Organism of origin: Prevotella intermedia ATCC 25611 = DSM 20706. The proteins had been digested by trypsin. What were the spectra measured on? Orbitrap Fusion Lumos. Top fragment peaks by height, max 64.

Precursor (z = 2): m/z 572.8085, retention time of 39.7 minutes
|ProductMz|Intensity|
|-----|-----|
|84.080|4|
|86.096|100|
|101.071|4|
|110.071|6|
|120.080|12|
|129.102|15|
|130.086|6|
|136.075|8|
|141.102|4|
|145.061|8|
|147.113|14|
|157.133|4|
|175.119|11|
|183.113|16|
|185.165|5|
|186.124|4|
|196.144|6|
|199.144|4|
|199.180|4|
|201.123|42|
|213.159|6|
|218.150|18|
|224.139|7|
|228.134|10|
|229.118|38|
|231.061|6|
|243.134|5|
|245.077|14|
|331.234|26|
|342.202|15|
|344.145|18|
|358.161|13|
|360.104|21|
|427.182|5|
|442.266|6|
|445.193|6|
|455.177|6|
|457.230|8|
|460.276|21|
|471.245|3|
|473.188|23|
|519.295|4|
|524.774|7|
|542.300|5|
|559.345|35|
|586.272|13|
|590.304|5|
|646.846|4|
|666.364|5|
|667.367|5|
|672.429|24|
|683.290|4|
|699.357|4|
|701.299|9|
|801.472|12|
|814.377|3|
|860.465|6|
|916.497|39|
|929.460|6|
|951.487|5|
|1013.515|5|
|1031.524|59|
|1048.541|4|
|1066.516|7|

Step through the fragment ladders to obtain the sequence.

Precursor (2+) at m/z 572.8085: neutral mass 1143.602 Da.

y ladder as read from the C-terminus, with water plus a proton (19.018) as the base:
y1 147.113: +128.095 = K
y2 218.150: +71.037 = A
y3 331.234: +113.084 = L/I
y4 460.276: +129.042 = E
y5 559.345: +99.069 = V
y6 672.429: +113.084 = L/I
y7 801.472: +129.043 = E
y8 916.497: +115.025 = D
y9 1031.524: +115.027 = D
Mass difference, last y ion to MH+: 113.09 = L/I

Reading the b ions from the N-terminus, with a proton (1.007) as the start:
b2 229.118: +228.111 = maybe D + L/I, or E + V, or M + P; order not shown
b3 344.145: +115.027 = D
b4 473.188: +129.043 = E
b5 586.272: +113.084 = L/I
b7 814.377: +228.105 = maybe D + L/I, or E + V, or M + P, or N + N; order not shown
Difference between MH+ less water and the last b ion: 312.22 = maybe R + R

It matches IDDEIVELAK, which is 1143.602 Da by calculation. The steps do not tell L from I, so the letters chosen there are not shown by the ladders.

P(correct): 99%
Peak assignments: 147.11 is y1; 218.15 is y2; 331.23 is y3; 460.28 is y4; 559.35 is y5; 672.43 is y6; 801.47 is y7; 916.50 is y8; 1031.52 is y9; 229.12 is b2; 344.15 is b3; 473.19 is b4; 586.27 is b5; 814.38 is b7; 129.10 is y1-H2O; 130.09 is y1-NH3; 442.27 is y4-H2O; 1013.52 is y9-H2O; 455.18 is b4-H2O; 201.12 is a2; 445.19 is a4; 185.17 is internal IV-CO; 213.16 is internal IV; 231.06 is internal DD; 243.13 is internal EI; 245.08 is internal DE; 342.20 is internal EIV; 358.16 is internal DEI; 360.10 is internal DDE; 457.23 is internal DEIV; 471.25 is internal EIVE; 84.08 is immonium K-NH3; 86.10 is immonium L/I